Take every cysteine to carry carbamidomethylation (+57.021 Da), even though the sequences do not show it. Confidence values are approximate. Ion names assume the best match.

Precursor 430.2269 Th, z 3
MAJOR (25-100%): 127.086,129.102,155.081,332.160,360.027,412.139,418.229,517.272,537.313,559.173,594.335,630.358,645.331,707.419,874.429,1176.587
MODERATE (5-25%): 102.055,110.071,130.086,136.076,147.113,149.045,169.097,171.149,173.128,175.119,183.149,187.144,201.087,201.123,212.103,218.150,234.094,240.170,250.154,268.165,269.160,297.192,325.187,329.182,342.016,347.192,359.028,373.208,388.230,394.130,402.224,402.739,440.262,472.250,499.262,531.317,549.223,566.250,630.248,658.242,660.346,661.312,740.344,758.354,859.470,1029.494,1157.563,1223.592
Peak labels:
147.11: y1 +K
218.15: y2 +A
347.19: y3 +E
418.23: y4 +A
531.32: y5 +I
758.35: b6
129.10: y1-H2O
130.09: y1-NH3
201.12: y2-NH3
329.18: y3-H2O
1157.56: y10-H2O
740.34: b6-H2O
102.06: immonium E
Match: LKEEEEIAEAK (strong, 90%)
Monoisotopic mass: 1287.6558 Da | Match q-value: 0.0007

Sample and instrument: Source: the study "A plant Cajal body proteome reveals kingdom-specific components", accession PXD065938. Species: Nicotiana benthamiana. Sample details: material: leaf nuclear fractions and isolated Cajal bodies; extract: fluorescence-activated sorted nuclei and particles, crosslink reversed; method: label-free, Orbitrap Exploris 480, top20 HCD; pooled peak list. The protease used was trypsin. These are deconvoluted peaks, so an ion of higher charge, the precursor included, can appear at its 1+ m/z.